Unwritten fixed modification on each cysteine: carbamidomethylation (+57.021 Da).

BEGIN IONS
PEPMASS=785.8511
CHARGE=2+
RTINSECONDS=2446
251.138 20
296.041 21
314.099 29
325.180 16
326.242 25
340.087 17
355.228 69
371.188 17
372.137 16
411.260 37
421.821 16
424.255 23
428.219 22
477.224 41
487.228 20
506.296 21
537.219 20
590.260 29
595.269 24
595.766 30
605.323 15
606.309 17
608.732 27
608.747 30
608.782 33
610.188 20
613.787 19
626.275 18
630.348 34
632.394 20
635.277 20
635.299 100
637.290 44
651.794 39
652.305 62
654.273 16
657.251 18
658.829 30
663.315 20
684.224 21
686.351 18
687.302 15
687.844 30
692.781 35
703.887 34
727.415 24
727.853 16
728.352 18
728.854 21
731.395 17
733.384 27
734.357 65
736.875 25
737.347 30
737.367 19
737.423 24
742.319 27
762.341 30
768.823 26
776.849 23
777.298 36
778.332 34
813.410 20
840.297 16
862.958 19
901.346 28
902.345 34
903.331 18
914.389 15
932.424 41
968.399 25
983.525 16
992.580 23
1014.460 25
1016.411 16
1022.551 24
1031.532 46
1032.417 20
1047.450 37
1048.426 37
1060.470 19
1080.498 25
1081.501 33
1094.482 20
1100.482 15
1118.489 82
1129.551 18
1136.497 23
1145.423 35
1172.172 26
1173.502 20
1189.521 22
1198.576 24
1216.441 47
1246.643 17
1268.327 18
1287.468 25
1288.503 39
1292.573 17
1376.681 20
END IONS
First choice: GILAADES[+79.9663]VGTMGNR
Certainty: 99%
Other candidates: -
Elemental formula: C60H104N19O26PS
Monoisotopic mass: 1569.6858 Da
Matched intensity: 28%
Backbone bonds with an ion: 6 of 14
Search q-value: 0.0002
Protein: Fructose-bisphosphate aldolase B (ALDOB, P05062)
Neutral mass: 1569.688 Da
Order taken from the database: G1-A4, D6-E7, G10-T11, M12-R15
Annotation: 355.228 -> b4; 371.188 -> int. LAAD; 477.224 -> y4; 595.269 -> y12-98^2; 595.766 -> y12-98^2 iso1; 608.732 -> y11^2; 635.299 -> y6; 651.794 -> y13-98^2; 734.357 -> y7; 736.875 -> precursor-98^2; 776.849 -> precursor-18^2; 901.346 -> y8; 932.424 -> y9-98; 1047.450 -> y10-98; 1094.482 -> b11; 1118.489 -> y11-98; 1145.423 -> y10; 1189.521 -> y12-98; 1216.441 -> y11

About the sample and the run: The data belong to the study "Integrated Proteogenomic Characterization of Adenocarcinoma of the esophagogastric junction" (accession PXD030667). The sample was prepared from Homo sapiens. Proteins were proteolysed with trypsin. The instrument in this experiment was autoflex.